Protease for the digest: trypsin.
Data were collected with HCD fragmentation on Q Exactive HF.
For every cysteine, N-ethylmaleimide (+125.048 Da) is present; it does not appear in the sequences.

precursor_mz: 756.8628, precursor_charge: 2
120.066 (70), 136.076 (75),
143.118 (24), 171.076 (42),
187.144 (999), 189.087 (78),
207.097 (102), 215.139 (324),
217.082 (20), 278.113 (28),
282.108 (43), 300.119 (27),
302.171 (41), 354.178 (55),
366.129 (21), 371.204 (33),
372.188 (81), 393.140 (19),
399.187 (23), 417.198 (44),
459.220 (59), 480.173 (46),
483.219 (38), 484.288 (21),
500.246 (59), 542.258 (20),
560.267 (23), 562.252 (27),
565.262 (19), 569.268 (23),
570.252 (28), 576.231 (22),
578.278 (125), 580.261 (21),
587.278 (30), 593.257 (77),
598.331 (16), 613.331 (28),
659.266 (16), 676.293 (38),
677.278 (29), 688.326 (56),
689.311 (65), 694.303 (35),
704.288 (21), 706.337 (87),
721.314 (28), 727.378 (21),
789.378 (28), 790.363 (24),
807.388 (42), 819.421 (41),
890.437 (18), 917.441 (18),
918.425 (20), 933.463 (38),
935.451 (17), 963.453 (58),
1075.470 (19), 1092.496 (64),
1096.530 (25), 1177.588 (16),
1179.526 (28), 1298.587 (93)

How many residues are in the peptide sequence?
Peptide length = 12 residues.

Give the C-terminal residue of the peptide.
T (threonine).

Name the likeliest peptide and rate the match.
TLSDYNIQK[GG]EST
Reliability: very strong
Other possibilities: none found

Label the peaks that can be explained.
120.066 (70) [y1], 136.076 (75) [imm. Y],
143.118 (24) [unknown], 171.076 (42) [unknown],
187.144 (999) [a2], 189.087 (78) [y2-H2O],
207.097 (102) [y2], 215.139 (324) [b2],
217.082 (20) [internal ES], 278.113 (28) [internal YN],
282.108 (43) [unknown], 300.119 (27) [unknown],
302.171 (41) [b3], 354.178 (55) [internal K[GG]E-H2O],
366.129 (21) [internal SDY], 371.204 (33) [internal QK[GG]],
372.188 (81) [internal K[GG]E], 393.140 (19) [internal DYN],
399.187 (23) [b4-H2O], 417.198 (44) [b4],
459.220 (59) [internal K[GG]ES], 480.173 (46) [internal SDYN],
483.219 (38) [unknown], 484.288 (21) [internal IQK[GG]],
500.246 (59) [internal QK[GG]E], 542.258 (20) [unknown],
560.267 (23) [y4-H2O], 562.252 (27) [b5-H2O],
565.262 (19) [unknown], 569.268 (23) [unknown],
570.252 (28) [unknown], 576.231 (22) [unknown],
578.278 (125) [y4], 580.261 (21) [b5],
587.278 (30) [internal QK[GG]ES], 593.257 (77) [unknown],
598.331 (16) [internal NIQK[GG]], 613.331 (28) [internal IQK[GG]E],
659.266 (16) [unknown], 676.293 (38) [b6-H2O],
677.278 (29) [b6-NH3], 688.326 (56) [y5-H2O],
689.311 (65) [y5-NH3], 694.303 (35) [b6],
704.288 (21) [unknown], 706.337 (87) [y5],
721.314 (28) [unknown], 727.378 (21) [unknown],
789.378 (28) [b7-H2O], 790.363 (24) [b7-NH3],
807.388 (42) [b7], 819.421 (41) [y6],
890.437 (18) [unknown], 917.441 (18) [b8-H2O],
918.425 (20) [b8-NH3], 933.463 (38) [y7],
935.451 (17) [b8], 963.453 (58) [unknown],
1075.470 (19) [unknown], 1092.496 (64) [unknown],
1096.530 (25) [y8], 1177.588 (16) [b9],
1179.526 (28) [unknown], 1298.587 (93) [y10]

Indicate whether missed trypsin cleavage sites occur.
It has none.

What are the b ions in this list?
b2, b3, b4, b5, b6, b7, b8 and b9.

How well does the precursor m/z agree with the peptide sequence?
The m/z calculates to 756.8625, so the error is +0.4 ppm.